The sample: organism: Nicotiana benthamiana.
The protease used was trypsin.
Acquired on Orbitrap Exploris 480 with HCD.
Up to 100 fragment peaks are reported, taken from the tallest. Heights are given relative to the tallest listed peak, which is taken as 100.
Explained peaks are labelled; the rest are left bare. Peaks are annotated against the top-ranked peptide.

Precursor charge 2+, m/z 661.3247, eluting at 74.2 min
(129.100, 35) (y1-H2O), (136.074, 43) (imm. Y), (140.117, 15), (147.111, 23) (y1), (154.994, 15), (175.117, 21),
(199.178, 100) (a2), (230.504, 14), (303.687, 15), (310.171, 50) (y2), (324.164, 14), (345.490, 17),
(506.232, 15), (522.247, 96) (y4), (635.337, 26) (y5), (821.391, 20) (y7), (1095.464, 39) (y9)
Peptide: IINC[+57.0215]GELPDYK - very strong
Elemental formula: C58H92N14O19S
Precursor error: -2.7 ppm
Backbone bonds with an ion: 6 of 10
Observed mass: 1320.635 Da